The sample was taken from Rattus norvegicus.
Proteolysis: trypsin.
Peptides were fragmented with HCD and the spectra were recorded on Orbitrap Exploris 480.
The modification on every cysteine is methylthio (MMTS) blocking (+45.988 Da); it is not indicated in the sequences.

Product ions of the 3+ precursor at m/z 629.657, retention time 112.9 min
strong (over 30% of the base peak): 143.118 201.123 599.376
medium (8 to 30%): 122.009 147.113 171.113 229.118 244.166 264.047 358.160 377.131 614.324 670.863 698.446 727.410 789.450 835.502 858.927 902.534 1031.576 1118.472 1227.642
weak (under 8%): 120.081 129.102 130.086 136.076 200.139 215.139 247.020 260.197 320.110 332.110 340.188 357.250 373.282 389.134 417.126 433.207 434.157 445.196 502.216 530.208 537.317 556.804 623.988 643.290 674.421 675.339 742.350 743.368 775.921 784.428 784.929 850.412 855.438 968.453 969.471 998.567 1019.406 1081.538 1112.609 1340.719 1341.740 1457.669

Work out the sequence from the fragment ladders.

The precursor is at m/z 629.657, its charge is 3+, and its neutral mass is 1885.949 Da.

Series: y; read from: C-terminus; start: water plus a proton (19.018):
y1 147.113: +128.095 = K
y2 260.197: +113.084 = L/I
y3 373.282: +113.085 = L/I
y5 599.376: +226.094 = maybe E + P; order not shown
y6 698.446: +99.070 = V
y7 835.502: +137.056 = H
y8 998.567: +163.065 = Y
y9 1112.609: +114.042 = N
y10 1227.642: +115.033 = D
y11 1340.719: +113.077 = L/I
How far from the last y ion to MH+? 546.24 = a stretch that the mass alone does not identify

The b-ion series, read from the N-terminus, with a start of 1.007 (one proton):
b2 171.113: +170.106 = maybe A + V, or G + L/I; order not shown
b3 320.110: +148.997 = C(+45.99)
b4 434.157: +114.047 = N

From b 434.157, y 1340.719 and the neutral mass: 113.09 = L/I

So far the sequence reads <170.106>CNLLDNYHV<226.094>LLK, with masses in place of the unread parts. Leu and Ile weigh the same, so both are written L.

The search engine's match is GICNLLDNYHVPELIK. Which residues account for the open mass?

170.106 Da is GI, whose residues add up to 170.106.
226.094 Da is PE, whose residues add up to 226.095.
The whole peptide comes to 1885.943 Da, against 1885.949 measured.

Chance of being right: 99%
What each peak is: 129.102 [y1-H2O+], 130.086 [y1-NH3+], 136.076 [imm. Y], 143.118 [a2+], 147.113 [y1+], 171.113 [b2+], 260.197 [y2+], 264.047 [internal CN], 320.110 [b3+], 340.188 [internal PEL], 373.282 [y3+], 377.131 [internal ICN], 417.126 [b4-NH3+], 434.157 [b4+], 530.208 [b5-NH3+], 556.804 [y9++], 599.376 [y5+], 614.324 [y10++], 643.290 [b6-NH3+], 670.863 [y11++], 698.446 [y6+], 727.410 [y12++], 775.921 [y13-NH3++], 784.428 [y13++], 784.929 [y13++ iso1], 835.502 [y7+], 850.412 [y14-NH3++], 858.927 [y14++], 998.567 [y8+], 1112.609 [y9+], 1227.642 [y10+], 1340.719 [y11+]
Likely co-fragmented peptide: DIELDGLFIPK (2+), giving 229.118 [b2+], 244.166 [y2+], 357.250 [y3+], 358.160 [b3+], 674.421 [y6+], 789.450 [y7+], 902.534 [y8+], 1031.576 [y9+]